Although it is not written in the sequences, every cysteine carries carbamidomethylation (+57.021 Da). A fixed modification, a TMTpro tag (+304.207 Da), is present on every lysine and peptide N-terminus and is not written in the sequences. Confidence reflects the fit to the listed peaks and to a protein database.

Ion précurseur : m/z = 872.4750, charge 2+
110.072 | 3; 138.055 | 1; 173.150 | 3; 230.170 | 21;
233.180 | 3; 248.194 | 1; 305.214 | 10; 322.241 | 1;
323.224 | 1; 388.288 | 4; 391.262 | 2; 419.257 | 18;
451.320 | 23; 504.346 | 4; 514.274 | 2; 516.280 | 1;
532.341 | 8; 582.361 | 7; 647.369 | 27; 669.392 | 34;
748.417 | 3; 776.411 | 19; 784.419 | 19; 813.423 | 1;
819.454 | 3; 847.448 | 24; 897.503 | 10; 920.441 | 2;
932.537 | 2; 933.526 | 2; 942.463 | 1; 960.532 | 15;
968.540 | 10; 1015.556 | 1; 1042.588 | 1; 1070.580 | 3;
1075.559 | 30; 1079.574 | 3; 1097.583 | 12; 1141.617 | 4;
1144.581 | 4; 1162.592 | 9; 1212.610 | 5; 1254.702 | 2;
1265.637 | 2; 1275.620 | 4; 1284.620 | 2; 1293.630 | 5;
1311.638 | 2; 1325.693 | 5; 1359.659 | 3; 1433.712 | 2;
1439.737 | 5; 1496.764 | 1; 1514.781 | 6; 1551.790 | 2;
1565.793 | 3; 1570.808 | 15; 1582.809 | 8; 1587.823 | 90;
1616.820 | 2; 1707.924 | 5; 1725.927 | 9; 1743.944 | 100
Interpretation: NLDEAIDSMK
Est. probability: 0.99
Modifications: only the fixed ones | Chemical formula: C62[13C]14H128N14[15N]4O25S | Calculated monoisotopic mass: 1742.9370 Da | Share of listed intensity explained: 66% | Cleavages seen: 9 of 9 | Protein match: Collagen alpha-2(VI) chain (COL6A2, A0A9F2RAC5) | Taxon: Python bivittatus
Interpreted peaks:
  305.214 cleaved tag
  391.262 a1
  419.257 b1
  451.320 y1
  504.346 a2
  532.341 b2
  582.361 y2
  647.369 b3
  669.392 y3
  748.417 a4
  776.411 b4
  784.419 y4
  819.454 a5
  847.448 b5
  897.503 y5
  932.537 a6
  960.532 b6
  968.540 y6
  1075.559 b7
  1079.574 y7-H2O
  1097.583 y7
  1144.581 b8-H2O
  1162.592 b8
  1212.610 y8
  1265.637 a9
  1275.620 b9-H2O
  1293.630 b9
  1325.693 y9
  1743.944 precursor

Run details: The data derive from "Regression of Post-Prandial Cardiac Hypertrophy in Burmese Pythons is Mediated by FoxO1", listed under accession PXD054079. Species of origin: Python bivittatus. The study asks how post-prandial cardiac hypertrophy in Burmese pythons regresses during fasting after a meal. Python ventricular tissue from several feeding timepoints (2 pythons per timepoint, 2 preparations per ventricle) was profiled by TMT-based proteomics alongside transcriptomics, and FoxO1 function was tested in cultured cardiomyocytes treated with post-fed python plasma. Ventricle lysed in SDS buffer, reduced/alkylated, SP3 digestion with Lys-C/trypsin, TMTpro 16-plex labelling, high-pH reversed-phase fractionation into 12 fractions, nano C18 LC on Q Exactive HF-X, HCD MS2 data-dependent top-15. The sample: material: heart ventricle tissue; mixed: pooled feeding timepoints (TMT multiplex). The peptides result from digestion with trypsin. The peptides were measured on Q Exactive HF-X. Multiply charged fragments may be listed at their singly charged m/z, since the data were charge-deconvoluted.